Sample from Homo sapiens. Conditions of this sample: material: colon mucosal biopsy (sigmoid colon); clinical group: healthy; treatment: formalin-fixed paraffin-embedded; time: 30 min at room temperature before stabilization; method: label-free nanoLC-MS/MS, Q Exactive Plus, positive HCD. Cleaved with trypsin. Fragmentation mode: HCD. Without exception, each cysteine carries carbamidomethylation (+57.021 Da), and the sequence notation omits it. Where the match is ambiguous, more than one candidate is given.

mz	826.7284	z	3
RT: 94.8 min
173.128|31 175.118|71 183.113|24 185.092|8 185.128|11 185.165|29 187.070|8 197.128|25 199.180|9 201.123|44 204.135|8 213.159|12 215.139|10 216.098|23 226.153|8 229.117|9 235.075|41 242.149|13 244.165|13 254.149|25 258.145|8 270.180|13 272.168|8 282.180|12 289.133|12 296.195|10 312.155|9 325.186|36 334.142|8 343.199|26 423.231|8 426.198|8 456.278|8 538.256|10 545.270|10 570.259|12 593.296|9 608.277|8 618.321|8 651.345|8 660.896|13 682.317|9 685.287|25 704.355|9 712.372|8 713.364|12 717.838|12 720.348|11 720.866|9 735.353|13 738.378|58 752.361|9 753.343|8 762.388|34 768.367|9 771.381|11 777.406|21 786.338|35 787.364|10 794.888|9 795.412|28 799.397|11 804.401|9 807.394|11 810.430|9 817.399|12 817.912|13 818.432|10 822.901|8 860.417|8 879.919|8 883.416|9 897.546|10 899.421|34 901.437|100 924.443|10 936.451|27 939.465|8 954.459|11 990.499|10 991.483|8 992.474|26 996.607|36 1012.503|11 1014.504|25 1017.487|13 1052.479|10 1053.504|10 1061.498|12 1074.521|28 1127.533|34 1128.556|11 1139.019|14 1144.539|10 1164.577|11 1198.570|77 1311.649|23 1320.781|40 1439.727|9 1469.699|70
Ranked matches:
1. VTENYLCKPEDNIYSIDFTR selected as M+1: high, 90%
Explained intensity: 30%
Backbone bonds with an ion: 13 of 19
Organism: Homo sapiens
Neutral mass: 2477.163 Da (M+1 peak)
Order not shown by the fragments: V1-T2, Y5-L6, P9-D11, N12-I13, F18-T19
Marked peaks: 173.128 a2; 175.118 y1; 183.113 b2-H2O; 201.123 b2; 312.155 b3-H2O; 423.231 y3; 426.198 b4-H2O; 538.256 y4; 651.345 y5; 720.348 b6; 735.353 y12++; 738.378 y6; 799.397 y13++; 883.416 y7-H2O; 901.437 y7; 1017.487 y16++; 1074.521 y17++; 1128.556 y9; 1139.019 y18++; 1469.699 y12